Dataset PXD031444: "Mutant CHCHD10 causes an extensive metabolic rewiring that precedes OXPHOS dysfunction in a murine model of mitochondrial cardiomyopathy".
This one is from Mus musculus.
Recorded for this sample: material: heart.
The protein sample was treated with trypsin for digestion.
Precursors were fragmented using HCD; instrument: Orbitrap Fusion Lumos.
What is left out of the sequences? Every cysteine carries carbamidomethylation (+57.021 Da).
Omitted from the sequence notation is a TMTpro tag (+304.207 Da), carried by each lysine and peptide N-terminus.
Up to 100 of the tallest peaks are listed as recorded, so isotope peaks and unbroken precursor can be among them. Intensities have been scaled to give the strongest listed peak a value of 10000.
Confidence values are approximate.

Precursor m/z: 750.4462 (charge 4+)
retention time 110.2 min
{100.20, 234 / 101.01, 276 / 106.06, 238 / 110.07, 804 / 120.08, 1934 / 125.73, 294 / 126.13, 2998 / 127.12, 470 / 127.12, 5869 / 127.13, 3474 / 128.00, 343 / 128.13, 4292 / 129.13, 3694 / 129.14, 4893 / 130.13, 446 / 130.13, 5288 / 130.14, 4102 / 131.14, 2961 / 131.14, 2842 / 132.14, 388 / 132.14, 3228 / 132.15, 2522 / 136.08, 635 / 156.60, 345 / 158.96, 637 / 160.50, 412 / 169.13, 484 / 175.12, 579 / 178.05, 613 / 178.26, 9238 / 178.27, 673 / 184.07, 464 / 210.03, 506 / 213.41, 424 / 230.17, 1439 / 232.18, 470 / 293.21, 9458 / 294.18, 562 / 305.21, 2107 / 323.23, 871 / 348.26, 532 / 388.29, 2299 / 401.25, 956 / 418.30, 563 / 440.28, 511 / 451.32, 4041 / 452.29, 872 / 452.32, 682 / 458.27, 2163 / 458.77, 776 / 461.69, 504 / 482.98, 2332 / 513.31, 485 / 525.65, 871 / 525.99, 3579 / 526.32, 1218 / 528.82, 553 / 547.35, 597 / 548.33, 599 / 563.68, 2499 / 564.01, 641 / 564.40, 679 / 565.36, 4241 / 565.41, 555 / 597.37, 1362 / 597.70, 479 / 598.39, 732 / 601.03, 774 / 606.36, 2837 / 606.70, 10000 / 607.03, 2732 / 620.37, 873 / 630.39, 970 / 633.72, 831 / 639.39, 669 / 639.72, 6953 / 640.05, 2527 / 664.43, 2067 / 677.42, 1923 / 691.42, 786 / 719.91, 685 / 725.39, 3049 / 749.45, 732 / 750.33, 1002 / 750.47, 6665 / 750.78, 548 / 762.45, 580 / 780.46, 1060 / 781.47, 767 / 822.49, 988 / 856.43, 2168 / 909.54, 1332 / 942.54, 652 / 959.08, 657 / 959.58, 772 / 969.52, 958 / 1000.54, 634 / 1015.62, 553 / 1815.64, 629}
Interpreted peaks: 451.32 [y1 +K], 725.39 [y3 +CN], 856.43 [y4 +M], 969.52 [y5 +L], 452.29 [b1 +F], 565.36 [b2 +L], 664.43 [b3 +V], 401.25 [b4^2 +H], 458.27 [b5^2 +N], 482.98 [b7^3 +VK], 525.99 [b8^3 +E], 563.68 [b9^3 +L], 909.54 [b10^2 +E], 606.70 [b10^3], 959.08 [b11^2 +V], 639.72 [b11^3], 1015.62 [b12^2 +L], 677.42 [b12^3], 548.33 [y2-NH3], 547.35 [b2-H2O], 110.07 [Imm-H], 120.08 [Imm-F], 305.21 [whole tag], 126.13 [reporter], 127.12 [reporter], 127.12 [reporter], 127.13 [reporter], 128.13 [reporter], 129.13 [reporter], 129.14 [reporter], 130.13 [reporter], 130.13 [reporter], 130.14 [reporter], 131.14 [reporter], 131.14 [reporter], 132.14 [reporter], 132.14 [reporter], 132.15 [reporter], 452.32 [y1+i], 458.77 [b5^2+i], 526.32 [b8^3+i], 607.03 [b10^3+i], 640.05 [b11^3+i], 959.58 [b11^2+i]
Top candidate: FLVHNVKELEVLLMCNK
Estimated probability: 90%
Mods: only the fixed ones
Elemental formula: C118[13C]21H231N27[15N]6O34S2
Calculated monoisotopic mass: 2997.7329 Da
Mass error: +7.6 ppm
Matched intensity: 64%
Protein match: Large ribosomal subunit protein eL32 (Rpl32, P62911)
Protein positions: 77-93
Taxon: Mus musculus
Precursor neutral mass: 2997.756 Da